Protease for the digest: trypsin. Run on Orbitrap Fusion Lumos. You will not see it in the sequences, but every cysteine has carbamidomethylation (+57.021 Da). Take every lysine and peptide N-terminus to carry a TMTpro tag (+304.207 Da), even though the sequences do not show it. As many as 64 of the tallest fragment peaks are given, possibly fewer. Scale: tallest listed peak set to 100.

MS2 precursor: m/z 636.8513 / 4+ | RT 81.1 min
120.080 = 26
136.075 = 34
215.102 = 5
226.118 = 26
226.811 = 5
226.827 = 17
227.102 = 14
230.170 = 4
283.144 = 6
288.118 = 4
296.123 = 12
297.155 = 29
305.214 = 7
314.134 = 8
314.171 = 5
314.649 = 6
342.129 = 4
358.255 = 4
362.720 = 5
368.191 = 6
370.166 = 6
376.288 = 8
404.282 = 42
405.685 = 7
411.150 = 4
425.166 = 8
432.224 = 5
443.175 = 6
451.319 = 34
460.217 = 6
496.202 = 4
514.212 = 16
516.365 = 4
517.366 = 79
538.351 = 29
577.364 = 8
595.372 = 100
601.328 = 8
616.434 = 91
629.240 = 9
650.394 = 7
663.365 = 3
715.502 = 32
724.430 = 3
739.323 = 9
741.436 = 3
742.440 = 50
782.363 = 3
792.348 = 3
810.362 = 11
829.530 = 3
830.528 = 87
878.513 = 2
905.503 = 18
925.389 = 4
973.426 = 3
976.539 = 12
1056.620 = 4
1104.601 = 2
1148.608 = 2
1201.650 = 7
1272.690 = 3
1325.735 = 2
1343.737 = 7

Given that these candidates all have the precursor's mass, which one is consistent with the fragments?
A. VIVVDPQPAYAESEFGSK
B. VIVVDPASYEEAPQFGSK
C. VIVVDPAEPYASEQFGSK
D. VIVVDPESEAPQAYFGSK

Pick D, VIVVDPESEAPQAYFGSK.

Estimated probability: 99%
Labelled peaks:
120.080  imm(F)
136.075  imm(Y)
215.102  internal-VD
226.118  internal-PQ
227.102  internal-PE
288.118  internal-SEA
296.123  internal-PES-H2O
297.155  internal-APQ
305.214  intact tag
314.134  internal-PES
314.171  internal-VVD
342.129  internal-DPE
362.720  y4-H2O^2+
368.191  internal-APQA
376.288  a1
404.282  b1
443.175  internal-PESE
451.319  y1
460.217  internal-PQAY
514.212  internal-PESEA
517.366  b2
538.351  y2
577.364  y3-H2O
595.372  y3
601.328  y8^2+
616.434  b3
715.502  b4
724.430  y4-H2O
742.440  y4
830.528  b5
905.503  y5
976.539  y6
1056.620  b7
1104.601  y7
1201.650  y8
1272.690  b9
1325.735  b10-H2O
1343.737  b10